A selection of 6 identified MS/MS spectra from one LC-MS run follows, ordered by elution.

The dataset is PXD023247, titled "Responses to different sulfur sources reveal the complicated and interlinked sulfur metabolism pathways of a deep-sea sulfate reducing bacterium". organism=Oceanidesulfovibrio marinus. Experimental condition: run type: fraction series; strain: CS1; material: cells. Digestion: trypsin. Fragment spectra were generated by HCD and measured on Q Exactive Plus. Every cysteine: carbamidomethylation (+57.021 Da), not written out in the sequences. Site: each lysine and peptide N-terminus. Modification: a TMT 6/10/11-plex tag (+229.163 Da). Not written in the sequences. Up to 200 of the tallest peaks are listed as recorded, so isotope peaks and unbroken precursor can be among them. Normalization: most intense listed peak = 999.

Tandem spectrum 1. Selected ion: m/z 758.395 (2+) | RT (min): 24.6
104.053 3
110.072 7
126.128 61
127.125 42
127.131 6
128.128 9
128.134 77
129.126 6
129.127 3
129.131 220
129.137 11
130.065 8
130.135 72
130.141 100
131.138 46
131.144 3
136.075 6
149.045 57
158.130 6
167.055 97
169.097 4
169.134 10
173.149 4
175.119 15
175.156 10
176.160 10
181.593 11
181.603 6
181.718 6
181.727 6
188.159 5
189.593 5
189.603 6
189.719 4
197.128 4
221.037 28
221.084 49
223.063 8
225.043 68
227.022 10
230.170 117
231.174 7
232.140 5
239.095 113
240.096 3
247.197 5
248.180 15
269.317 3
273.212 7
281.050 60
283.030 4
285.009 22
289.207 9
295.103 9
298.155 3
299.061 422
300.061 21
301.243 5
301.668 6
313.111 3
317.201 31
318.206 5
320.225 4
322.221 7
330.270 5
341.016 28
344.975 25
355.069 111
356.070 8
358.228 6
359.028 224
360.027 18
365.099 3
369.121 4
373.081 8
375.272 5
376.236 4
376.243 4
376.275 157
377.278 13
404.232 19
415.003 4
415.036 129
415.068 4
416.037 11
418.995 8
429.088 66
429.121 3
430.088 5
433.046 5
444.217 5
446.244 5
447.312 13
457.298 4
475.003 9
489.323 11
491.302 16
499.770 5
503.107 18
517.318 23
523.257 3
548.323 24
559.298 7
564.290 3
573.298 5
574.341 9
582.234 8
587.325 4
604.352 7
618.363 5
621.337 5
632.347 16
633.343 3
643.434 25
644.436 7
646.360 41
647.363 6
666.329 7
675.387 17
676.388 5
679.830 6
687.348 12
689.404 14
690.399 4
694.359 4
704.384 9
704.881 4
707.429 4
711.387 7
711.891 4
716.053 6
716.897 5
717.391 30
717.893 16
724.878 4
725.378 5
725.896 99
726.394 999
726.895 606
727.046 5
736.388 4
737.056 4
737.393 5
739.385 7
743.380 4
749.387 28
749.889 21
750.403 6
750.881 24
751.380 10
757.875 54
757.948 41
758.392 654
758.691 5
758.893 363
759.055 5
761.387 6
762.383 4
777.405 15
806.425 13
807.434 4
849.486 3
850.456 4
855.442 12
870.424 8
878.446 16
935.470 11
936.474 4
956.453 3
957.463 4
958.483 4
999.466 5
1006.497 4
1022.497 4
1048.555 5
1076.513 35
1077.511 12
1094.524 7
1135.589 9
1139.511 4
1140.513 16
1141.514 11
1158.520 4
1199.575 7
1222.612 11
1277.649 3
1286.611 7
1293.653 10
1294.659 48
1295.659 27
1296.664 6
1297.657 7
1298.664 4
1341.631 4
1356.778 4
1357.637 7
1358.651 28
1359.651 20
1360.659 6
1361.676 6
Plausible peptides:
#1 SSLEMTM(ox)DK - 90%
Residues the ladder does not order: none
Peak labels: 104.053 immonium M, 126.128 reporter ion, 127.125 reporter ion, 127.131 reporter ion, 128.128 reporter ion, 128.134 reporter ion, 129.126 reporter ion, 129.127 reporter ion, 129.131 reporter ion, 129.137 reporter ion, 130.135 reporter ion, 130.141 reporter ion, 131.138 reporter ion, 131.144 reporter ion, 230.170 intact tag, 231.174 intact tag isotope, 289.207 a1+, 317.201 b1+, 318.206 b1+ isotope, 376.236 a2+, 376.275 y1+, 377.278 y1+ isotope, 404.232 b2+, 489.323 a3+, 491.302 y2+, 517.318 b3+, 574.341 y3-CH4SO+, 618.363 a4+, 646.360 b4+, 647.363 b4+ isotope, 675.387 y4-CH4SO+, 676.388 y4-CH4SO+ isotope, 726.394 precursor-CH4SO++, 726.895 precursor-CH4SO++ isotope, 739.385 y4+, 749.387 precursor-H2O++, 749.889 precursor-H2O++ isotope, 758.392 precursor++, 758.893 precursor++ isotope, 777.405 b5+, 806.425 y5-CH4SO+, 807.434 y5-CH4SO+ isotope, 850.456 a6+, 870.424 y5+, 878.446 b6+, 935.470 y6-CH4SO+, 936.474 y6-CH4SO+ isotope, 999.466 y6+, 1048.555 y7-CH4SO+, 1076.513 b8-CH4SO+, 1077.511 b8-CH4SO+ isotope, 1135.589 y8-CH4SO+, 1140.513 b8+, 1141.514 b8+ isotope, 1199.575 y8+

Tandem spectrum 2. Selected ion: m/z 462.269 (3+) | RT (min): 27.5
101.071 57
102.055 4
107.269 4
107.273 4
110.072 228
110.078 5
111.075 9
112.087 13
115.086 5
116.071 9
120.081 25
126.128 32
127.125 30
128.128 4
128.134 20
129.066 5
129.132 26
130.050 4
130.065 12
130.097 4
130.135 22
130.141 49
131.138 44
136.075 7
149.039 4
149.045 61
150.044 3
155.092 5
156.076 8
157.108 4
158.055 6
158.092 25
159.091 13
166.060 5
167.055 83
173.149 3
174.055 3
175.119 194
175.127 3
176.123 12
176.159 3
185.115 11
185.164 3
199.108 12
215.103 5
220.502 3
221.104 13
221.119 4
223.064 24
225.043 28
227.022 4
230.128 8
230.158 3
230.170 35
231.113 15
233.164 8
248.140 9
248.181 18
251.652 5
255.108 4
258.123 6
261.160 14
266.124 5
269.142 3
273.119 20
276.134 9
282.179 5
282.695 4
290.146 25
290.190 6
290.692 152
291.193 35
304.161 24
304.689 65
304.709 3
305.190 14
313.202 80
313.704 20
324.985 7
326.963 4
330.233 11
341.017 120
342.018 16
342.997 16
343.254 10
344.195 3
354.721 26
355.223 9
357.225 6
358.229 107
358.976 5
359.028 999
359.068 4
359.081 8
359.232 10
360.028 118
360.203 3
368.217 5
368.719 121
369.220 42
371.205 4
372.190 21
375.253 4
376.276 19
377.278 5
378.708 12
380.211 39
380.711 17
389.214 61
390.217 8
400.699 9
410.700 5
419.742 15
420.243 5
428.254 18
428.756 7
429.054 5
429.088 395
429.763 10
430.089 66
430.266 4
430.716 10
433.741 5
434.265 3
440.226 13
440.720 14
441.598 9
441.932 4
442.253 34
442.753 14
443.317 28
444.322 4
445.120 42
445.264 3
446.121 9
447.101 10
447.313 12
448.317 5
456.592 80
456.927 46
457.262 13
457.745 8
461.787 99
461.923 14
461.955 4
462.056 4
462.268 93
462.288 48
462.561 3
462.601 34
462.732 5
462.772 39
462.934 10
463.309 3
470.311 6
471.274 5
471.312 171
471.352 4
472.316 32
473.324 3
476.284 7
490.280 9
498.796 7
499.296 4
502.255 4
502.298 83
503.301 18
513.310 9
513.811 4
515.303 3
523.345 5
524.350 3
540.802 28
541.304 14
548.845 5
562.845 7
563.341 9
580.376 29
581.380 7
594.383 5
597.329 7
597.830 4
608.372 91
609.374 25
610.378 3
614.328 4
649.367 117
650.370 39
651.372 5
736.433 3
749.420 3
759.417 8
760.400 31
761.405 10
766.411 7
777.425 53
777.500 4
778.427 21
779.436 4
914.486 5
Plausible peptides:
#1 QLHQFLVDR - 99%
Residues the ladder does not order: none
Peak labels: 101.071 immonium Q, 110.072 immonium H, 111.075 immonium H isotope, 112.087 immonium R-NH3, 120.081 immonium F, 126.128 reporter ion, 127.125 reporter ion, 128.128 reporter ion, 128.134 reporter ion, 129.132 reporter ion, 130.135 reporter ion, 130.141 reporter ion, 131.138 reporter ion, 157.108 y1-H2O+, 158.092 y1-NH3+, 175.119 y1+, 176.123 y1+ isotope, 215.103 internal VD, 230.170 intact tag, 233.164 internal FL-CO, 248.140 internal QF-CO, 251.652 y4++, 261.160 internal FL, 266.124 internal HQ, 273.119 y2-NH3+, 276.134 internal QF, 290.146 y2+, 304.689 b3++, 305.190 b3++ isotope, 330.233 a1+, 358.229 b1+, 360.203 b4-NH3++, 368.719 b4++, 369.220 b4++ isotope, 371.205 y3-H2O+, 372.190 y3-NH3+, 380.211 y6-H2O++, 380.711 y6-H2O++ isotope, 389.214 y3+, 390.217 y3+ isotope, 433.741 b5-NH3++, 442.253 b5++, 442.753 b5++ isotope, 443.317 a2+, 444.322 a2+ isotope, 456.592 precursor-NH3+++, 456.927 precursor-NH3+++ isotope, 457.262 precursor-NH3+++ 2nd isotope, 457.745 y7++, 462.268 precursor+++, 462.601 precursor+++ isotope, 462.934 precursor+++ 2nd isotope, 471.312 b2+, 472.316 b2+ isotope, 490.280 b6-NH3++, 498.796 b6++, 499.296 b6++ isotope, 502.298 y4+, 503.301 y4+ isotope, 580.376 a3+, 581.380 a3+ isotope, 597.329 b8-NH3++, 597.830 b8-NH3++ isotope, 608.372 b3+, 609.374 b3+ isotope, 610.378 b3+ 2nd isotope, 649.367 y5+, 650.370 y5+ isotope, 651.372 y5+ 2nd isotope, 736.433 b4+, 759.417 y6-H2O+, 760.400 y6-NH3+, 761.405 y6-NH3+ isotope, 777.425 y6+, 778.427 y6+ isotope, 779.436 y6+ 2nd isotope, 914.486 y7+

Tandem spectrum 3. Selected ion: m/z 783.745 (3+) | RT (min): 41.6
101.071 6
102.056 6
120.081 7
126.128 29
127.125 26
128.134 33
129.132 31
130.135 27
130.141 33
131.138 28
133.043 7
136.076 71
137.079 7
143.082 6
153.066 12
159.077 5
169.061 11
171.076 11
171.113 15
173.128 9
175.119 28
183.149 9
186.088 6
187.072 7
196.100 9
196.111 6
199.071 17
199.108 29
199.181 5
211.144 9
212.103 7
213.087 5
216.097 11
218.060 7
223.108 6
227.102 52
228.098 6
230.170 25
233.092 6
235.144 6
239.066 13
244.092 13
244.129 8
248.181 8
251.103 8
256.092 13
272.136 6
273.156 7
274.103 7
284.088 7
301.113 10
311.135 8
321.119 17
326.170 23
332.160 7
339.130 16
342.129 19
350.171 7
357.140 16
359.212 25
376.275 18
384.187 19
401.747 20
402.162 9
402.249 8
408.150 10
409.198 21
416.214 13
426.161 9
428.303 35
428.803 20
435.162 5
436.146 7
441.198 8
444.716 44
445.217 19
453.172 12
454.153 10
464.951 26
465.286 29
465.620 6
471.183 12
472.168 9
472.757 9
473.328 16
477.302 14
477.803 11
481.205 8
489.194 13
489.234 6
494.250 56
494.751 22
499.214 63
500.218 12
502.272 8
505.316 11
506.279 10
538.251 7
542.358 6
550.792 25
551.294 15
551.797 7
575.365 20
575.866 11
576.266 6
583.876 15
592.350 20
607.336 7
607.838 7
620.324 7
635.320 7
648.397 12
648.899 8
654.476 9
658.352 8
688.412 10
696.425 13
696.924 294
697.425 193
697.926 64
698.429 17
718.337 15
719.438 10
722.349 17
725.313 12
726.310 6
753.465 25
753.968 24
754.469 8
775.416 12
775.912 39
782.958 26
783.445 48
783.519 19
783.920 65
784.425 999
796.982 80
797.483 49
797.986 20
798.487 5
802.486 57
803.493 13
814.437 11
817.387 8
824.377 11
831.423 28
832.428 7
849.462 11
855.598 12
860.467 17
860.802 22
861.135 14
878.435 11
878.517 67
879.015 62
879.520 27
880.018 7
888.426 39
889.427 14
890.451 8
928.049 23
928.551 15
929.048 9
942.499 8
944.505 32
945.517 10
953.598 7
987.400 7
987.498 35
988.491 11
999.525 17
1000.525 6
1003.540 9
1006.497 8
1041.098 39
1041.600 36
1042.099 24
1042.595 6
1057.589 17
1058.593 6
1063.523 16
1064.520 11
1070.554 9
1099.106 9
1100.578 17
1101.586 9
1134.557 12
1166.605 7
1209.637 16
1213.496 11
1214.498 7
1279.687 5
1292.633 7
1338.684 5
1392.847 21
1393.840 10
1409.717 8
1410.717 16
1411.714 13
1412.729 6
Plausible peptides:
#1 EACQLLISGCGEPLSEK - 90%
Residues the ladder does not order: A2-Q4, S8-E12, P13-L14
Peak labels: 101.071 immonium Q, 102.056 immonium E, 126.128 reporter ion, 127.125 reporter ion, 128.134 reporter ion, 129.132 reporter ion, 130.135 reporter ion, 130.141 reporter ion, 131.138 reporter ion, 133.043 immonium C(cam), 230.170 intact tag, 359.212 b1+, 376.275 y1+, 401.747 y5++, 402.249 y5++ isotope, 505.316 y2+, 592.350 y3+, 688.412 y4-NH3+, 718.337 b4+, 802.486 y5+, 803.493 y5+ isotope, 831.423 b5+, 832.428 b5+ isotope, 944.505 b6+, 987.498 y16-NH3++, 1057.589 b7+, 1058.593 b7+ isotope, 1292.633 y10+

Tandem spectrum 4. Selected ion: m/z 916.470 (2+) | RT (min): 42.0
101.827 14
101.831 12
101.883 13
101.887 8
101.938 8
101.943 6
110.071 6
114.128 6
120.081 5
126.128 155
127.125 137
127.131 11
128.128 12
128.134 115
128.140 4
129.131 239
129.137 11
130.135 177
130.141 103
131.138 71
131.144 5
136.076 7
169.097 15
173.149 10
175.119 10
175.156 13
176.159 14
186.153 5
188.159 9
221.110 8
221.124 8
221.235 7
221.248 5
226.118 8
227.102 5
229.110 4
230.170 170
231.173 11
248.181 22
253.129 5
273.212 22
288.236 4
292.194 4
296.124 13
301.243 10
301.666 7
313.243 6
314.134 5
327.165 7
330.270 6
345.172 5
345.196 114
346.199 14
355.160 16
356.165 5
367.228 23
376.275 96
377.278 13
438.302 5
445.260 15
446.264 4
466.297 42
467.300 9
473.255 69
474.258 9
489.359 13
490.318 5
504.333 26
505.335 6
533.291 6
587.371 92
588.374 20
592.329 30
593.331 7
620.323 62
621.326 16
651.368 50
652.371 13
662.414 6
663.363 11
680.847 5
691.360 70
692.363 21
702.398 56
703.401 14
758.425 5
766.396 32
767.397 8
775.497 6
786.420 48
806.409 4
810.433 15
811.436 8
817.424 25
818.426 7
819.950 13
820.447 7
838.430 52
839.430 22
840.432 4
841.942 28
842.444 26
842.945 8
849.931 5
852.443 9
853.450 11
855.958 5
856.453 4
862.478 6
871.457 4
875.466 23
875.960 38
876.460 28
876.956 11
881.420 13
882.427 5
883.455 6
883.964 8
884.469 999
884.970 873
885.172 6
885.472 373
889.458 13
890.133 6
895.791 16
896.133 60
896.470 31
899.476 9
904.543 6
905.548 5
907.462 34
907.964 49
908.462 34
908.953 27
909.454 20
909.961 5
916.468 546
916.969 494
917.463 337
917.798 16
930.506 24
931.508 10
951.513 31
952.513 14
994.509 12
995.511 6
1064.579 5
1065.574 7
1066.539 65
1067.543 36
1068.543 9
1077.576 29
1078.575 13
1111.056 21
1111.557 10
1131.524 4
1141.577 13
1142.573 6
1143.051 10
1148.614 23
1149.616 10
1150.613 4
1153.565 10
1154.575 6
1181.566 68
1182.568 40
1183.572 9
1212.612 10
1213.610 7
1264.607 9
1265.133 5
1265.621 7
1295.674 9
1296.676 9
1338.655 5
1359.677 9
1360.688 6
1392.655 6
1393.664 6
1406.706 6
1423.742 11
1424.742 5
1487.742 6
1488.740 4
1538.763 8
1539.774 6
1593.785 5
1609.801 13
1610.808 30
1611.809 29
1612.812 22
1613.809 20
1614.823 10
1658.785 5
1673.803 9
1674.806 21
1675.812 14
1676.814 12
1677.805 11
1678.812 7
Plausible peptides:
#1 DQFAFLDDM(ox)QK - 99%
Residues the ladder does not order: none
Peak labels: 120.081 immonium F, 126.128 reporter ion, 127.125 reporter ion, 127.131 reporter ion, 128.128 reporter ion, 128.134 reporter ion, 128.140 reporter ion, 129.131 reporter ion, 129.137 reporter ion, 130.135 reporter ion, 130.141 reporter ion, 131.138 reporter ion, 131.144 reporter ion, 230.170 intact tag, 231.173 intact tag isotope, 345.196 b1+, 346.199 b1+ isotope, 376.275 y1+, 377.278 y1+ isotope, 445.260 a2+, 446.264 a2+ isotope, 473.255 b2+, 474.258 b2+ isotope, 504.333 y2+, 505.335 y2+ isotope, 587.371 y3-CH4SO+, 588.374 y3-CH4SO+ isotope, 592.329 a3+, 593.331 a3+ isotope, 620.323 b3+, 621.326 b3+ isotope, 651.368 y3+, 652.371 y3+ isotope, 663.363 a4+, 691.360 b4+, 692.363 b4+ isotope, 702.398 y4-CH4SO+, 703.401 y4-CH4SO+ isotope, 766.396 y4+, 767.397 y4+ isotope, 810.433 a5+, 811.436 a5+ isotope, 817.424 y5-CH4SO+, 818.426 y5-CH4SO+ isotope, 838.430 b5+, 839.430 b5+ isotope, 840.432 b5+ 2nd isotope, 881.420 y5+, 882.427 y5+ isotope, 884.469 precursor-CH4SO++, 884.970 precursor-CH4SO++ isotope, 885.472 precursor-CH4SO++ 2nd isotope, 907.462 precursor-H2O++, 907.964 precursor-H2O++ isotope, 908.462 precursor-H2O++ 2nd isotope, 916.468 precursor++, 916.969 precursor++ isotope, 917.463 precursor++ 2nd isotope, 930.506 y6-CH4SO+, 931.508 y6-CH4SO+ isotope, 951.513 b6+, 952.513 b6+ isotope, 994.509 y6+, 995.511 y6+ isotope, 1066.539 b7+, 1067.543 b7+ isotope, 1068.543 b7+ 2nd isotope, 1077.576 y7-CH4SO+, 1078.575 y7-CH4SO+ isotope, 1141.577 y7+, 1142.573 y7+ isotope, 1148.614 y8-CH4SO+, 1149.616 y8-CH4SO+ isotope, 1150.613 y8-CH4SO+ 2nd isotope, 1153.565 a8+, 1154.575 a8+ isotope, 1181.566 b8+, 1182.568 b8+ isotope, 1183.572 b8+ 2nd isotope, 1212.612 y8+, 1213.610 y8+ isotope, 1264.607 b9-CH4SO+, 1265.621 b9-CH4SO+ isotope, 1295.674 y9-CH4SO+, 1296.676 y9-CH4SO+ isotope, 1359.677 y9+, 1360.688 y9+ isotope, 1392.655 b10-CH4SO+, 1393.664 b10-CH4SO+ isotope, 1423.742 y10-CH4SO+, 1424.742 y10-CH4SO+ isotope, 1487.742 y10+, 1488.740 y10+ isotope

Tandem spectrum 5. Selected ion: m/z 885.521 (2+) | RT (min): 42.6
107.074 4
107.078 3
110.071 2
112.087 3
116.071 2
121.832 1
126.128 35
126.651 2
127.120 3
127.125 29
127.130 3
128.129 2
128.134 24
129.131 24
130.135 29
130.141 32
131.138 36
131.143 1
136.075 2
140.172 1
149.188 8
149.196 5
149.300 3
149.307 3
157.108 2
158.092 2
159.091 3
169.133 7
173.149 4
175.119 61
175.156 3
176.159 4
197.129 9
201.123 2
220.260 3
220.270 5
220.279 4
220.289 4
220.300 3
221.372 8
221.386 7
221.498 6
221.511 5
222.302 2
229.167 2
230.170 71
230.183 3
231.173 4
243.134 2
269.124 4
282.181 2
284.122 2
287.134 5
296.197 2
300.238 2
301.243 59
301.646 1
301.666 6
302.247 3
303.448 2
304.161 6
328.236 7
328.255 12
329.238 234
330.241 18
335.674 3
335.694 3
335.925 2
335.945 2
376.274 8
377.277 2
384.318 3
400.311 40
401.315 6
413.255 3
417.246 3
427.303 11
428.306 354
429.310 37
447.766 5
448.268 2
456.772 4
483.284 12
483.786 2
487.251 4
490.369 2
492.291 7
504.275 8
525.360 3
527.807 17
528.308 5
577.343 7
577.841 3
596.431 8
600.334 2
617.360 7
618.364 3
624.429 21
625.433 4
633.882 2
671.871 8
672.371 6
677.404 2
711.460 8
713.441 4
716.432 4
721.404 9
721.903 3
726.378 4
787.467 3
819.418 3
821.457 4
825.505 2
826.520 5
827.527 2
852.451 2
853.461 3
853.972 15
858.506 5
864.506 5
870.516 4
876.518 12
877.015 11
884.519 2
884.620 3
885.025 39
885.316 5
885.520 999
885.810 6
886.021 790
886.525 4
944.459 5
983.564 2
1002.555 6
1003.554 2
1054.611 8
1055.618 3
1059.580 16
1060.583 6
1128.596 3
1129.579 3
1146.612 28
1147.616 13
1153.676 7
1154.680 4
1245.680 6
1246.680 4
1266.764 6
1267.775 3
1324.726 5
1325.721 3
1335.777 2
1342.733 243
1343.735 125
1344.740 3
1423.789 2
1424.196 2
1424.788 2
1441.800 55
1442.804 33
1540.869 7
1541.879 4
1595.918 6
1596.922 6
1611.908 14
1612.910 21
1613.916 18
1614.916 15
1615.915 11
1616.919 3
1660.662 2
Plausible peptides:
#1 VVPVSGGSAAVLSIER - 99%
Residues the ladder does not order: none
Peak labels: 112.087 immonium R-NH3, 126.128 reporter ion, 127.120 reporter ion, 127.125 reporter ion, 127.130 reporter ion, 128.129 reporter ion, 128.134 reporter ion, 129.131 reporter ion, 130.135 reporter ion, 130.141 reporter ion, 131.138 reporter ion, 131.143 reporter ion, 157.108 y1-H2O+, 158.092 y1-NH3+, 169.133 internal VP-CO, 175.119 y1+, 197.129 internal VP, 201.123 internal LS, 230.170 intact tag, 231.173 intact tag isotope, 243.134 internal IE, 287.134 y2-NH3+, 296.197 internal VPV, 301.243 a1+, 302.247 a1+ isotope, 304.161 y2+, 329.238 b1+, 330.241 b1+ isotope, 400.311 a2+, 401.315 a2+ isotope, 417.246 y3+, 428.306 b2+, 429.310 b2+ isotope, 487.251 y4-NH3+, 504.275 y4+, 525.360 b3+, 596.431 a4+, 600.334 y5-NH3+, 617.360 y5+, 618.364 y5+ isotope, 624.429 b4+, 625.433 b4+ isotope, 671.871 y14++, 672.371 y14++ isotope, 711.460 b5+, 716.432 y6+, 721.404 y15++, 721.903 y15++ isotope, 787.467 y7+, 825.505 b7+, 858.506 y8+, 876.518 precursor-H2O++, 877.015 precursor-H2O++ isotope, 885.520 precursor++, 886.021 precursor++ isotope, 886.525 precursor++ 2nd isotope, 983.564 b9+, 1002.555 y10+, 1003.554 y10+ isotope, 1054.611 b10+, 1055.618 b10+ isotope, 1059.580 y11+, 1060.583 y11+ isotope, 1128.596 y12-H2O+, 1129.579 y12-NH3+, 1146.612 y12+, 1147.616 y12+ isotope, 1153.676 b11+, 1154.680 b11+ isotope, 1245.680 y13+, 1246.680 y13+ isotope, 1266.764 b12+, 1267.775 b12+ isotope, 1324.726 y14-H2O+, 1325.721 y14-H2O+ isotope, 1335.777 b13-H2O+, 1342.733 y14+, 1343.735 y14+ isotope, 1344.740 y14+ 2nd isotope, 1423.789 y15-H2O+, 1424.788 y15-H2O+ isotope, 1441.800 y15+, 1442.804 y15+ isotope, 1595.918 b15+, 1596.922 b15+ isotope

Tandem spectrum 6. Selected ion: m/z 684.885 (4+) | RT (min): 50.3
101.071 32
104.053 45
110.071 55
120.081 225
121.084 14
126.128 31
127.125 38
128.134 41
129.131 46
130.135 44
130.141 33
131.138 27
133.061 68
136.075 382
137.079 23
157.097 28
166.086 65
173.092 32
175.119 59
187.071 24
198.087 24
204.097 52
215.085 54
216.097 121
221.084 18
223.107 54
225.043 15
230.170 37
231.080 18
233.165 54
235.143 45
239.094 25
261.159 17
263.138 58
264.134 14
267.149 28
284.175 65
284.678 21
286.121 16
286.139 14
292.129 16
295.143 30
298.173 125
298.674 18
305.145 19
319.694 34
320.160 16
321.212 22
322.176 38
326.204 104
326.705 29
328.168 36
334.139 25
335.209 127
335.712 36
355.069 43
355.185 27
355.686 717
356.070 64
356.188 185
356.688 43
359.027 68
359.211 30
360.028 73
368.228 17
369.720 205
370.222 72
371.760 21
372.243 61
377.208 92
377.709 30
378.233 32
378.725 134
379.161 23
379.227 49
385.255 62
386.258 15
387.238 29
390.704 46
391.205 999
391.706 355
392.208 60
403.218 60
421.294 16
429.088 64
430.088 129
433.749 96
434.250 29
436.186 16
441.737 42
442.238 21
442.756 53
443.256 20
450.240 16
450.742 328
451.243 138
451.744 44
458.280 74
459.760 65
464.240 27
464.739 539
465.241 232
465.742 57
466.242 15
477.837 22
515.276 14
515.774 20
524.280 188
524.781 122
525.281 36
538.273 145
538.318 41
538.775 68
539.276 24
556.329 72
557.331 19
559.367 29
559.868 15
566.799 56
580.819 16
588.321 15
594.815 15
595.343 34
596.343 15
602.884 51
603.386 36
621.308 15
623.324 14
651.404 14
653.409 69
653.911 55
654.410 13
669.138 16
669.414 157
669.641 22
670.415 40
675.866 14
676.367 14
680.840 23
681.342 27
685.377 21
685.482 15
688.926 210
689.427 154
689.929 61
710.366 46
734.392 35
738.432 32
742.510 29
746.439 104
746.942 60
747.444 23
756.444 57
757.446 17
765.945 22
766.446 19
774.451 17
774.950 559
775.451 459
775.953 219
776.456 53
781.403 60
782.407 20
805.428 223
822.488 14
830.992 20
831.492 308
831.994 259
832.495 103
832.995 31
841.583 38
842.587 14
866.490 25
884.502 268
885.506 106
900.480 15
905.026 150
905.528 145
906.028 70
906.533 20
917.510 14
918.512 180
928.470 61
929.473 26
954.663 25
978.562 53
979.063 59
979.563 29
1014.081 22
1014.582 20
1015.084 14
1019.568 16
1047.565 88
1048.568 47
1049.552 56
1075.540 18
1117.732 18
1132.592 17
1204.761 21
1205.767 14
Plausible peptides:
#1 EVHDAFFLGDATSYIVKPLR - 99%
Residues the ladder does not order: P18-L19
Peak labels: 110.071 immonium H, 120.081 immonium F, 121.084 immonium F isotope, 126.128 reporter ion, 127.125 reporter ion, 128.134 reporter ion, 129.131 reporter ion, 130.135 reporter ion, 130.141 reporter ion, 131.138 reporter ion, 136.075 immonium Y, 137.079 immonium Y isotope, 173.092 internal AT, 175.119 y1+, 187.071 internal DA, 230.170 intact tag, 233.165 internal FL-CO, 261.159 internal FL, 267.149 internal FF-CO, 286.139 internal LGD, 295.143 internal FF, 298.173 b3++, 298.674 b3++ isotope, 334.139 internal DAF, 355.686 b4++, 356.188 b4++ isotope, 356.688 b4++ 2nd isotope, 359.211 b1+, 368.228 y3-NH3+, 371.760 y4++, 385.255 y3+, 386.258 y3+ isotope, 391.205 b5++, 391.706 b5++ isotope, 392.208 b5++ 2nd isotope, 421.294 y5++, 458.280 b2+, 464.739 b6++, 465.241 b6++ isotope, 465.742 b6++ 2nd isotope, 466.242 b6++ 3rd isotope, 477.837 y6++, 538.273 b7++, 538.775 b7++ isotope, 539.276 b7++ 2nd isotope, 559.367 y7++, 559.868 y7++ isotope, 594.815 b8++, 595.343 b3+, 596.343 b3+ isotope, 602.884 y8++, 603.386 y8++ isotope, 623.324 b9++, 653.409 y9++, 653.911 y9++ isotope, 654.410 y9++ 2nd isotope, 680.840 b10++, 681.342 b10++ isotope, 688.926 y10++, 689.427 y10++ isotope, 689.929 y10++ 2nd isotope, 710.366 b4+, 742.510 y4+, 746.439 y11++, 746.942 y11++ isotope, 747.444 y11++ 2nd isotope, 765.945 y12-H2O++, 766.446 y12-H2O++ isotope, 774.950 y12++, 775.451 y12++ isotope, 775.953 y12++ 2nd isotope, 776.456 y12++ 3rd isotope, 781.403 b5+, 782.407 b5+ isotope, 822.488 y13-H2O++, 831.492 y13++, 831.994 y13++ isotope, 832.495 y13++ 2nd isotope, 832.995 y13++ 3rd isotope, 841.583 y5+, 842.587 y5+ isotope, 900.480 a6+, 905.026 y14++, 905.528 y14++ isotope, 906.028 y14++ 2nd isotope, 906.533 y14++ 3rd isotope, 928.470 b6+, 929.473 b6+ isotope, 954.663 y6+, 978.562 y15++, 979.063 y15++ isotope, 979.563 y15++ 2nd isotope, 1014.081 y16++, 1014.582 y16++ isotope, 1015.084 y16++ 2nd isotope, 1075.540 b7+, 1117.732 y7+, 1204.761 y8+, 1205.767 y8+ isotope